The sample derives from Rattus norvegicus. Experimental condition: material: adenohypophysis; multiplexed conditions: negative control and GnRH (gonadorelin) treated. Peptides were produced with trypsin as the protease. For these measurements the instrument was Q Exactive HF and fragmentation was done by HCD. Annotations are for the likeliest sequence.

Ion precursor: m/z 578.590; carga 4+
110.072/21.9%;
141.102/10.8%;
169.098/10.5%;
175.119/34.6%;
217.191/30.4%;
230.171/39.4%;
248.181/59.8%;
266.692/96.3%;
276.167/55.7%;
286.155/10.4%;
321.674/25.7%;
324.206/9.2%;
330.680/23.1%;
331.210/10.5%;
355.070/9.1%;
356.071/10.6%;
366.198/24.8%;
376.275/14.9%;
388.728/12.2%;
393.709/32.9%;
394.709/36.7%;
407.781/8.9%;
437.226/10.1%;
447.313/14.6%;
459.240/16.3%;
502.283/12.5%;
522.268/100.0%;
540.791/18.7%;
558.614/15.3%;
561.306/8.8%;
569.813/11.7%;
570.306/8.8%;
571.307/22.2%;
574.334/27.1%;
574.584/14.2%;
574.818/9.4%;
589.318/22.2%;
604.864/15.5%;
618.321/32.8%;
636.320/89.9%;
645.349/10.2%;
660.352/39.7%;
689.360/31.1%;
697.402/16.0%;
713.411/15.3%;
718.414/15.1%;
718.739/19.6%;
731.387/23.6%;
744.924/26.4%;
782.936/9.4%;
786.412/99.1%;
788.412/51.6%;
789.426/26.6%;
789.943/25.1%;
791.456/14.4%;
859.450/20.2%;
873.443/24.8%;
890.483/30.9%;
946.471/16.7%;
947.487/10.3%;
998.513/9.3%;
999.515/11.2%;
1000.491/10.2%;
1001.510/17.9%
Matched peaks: Imm-H = 110.072 | y1 = 175.119 | intact tag = 230.171 | y2 2+ = 266.692 | y3 2+ = 324.206 | y4 2+ = 388.728 | b3 2+ = 407.781 | precursor-NH3 4+ = 574.334 | precursor-NH3 4+ iso1 = 574.584 | b6 2+ = 604.864 | b11 2+ = 890.483
Best candidate: (tmt)-K(tmt)LNHQEVVEEDK(tmt)R
Confidence in the match: 99%
Modified residues: a TMT 6/10/11-plex tag on the N-terminus, a TMT 6/10/11-plex tag on K1 and a TMT 6/10/11-plex tag on K12 | Cleavages seen: 6 of 12 | From protein: Pre-mRNA-splicing factor SYF2 (Syf2, Q4QRB2) | Location: 48-60 | Order taken from the database: K1-N3, H4-E6, V7-E9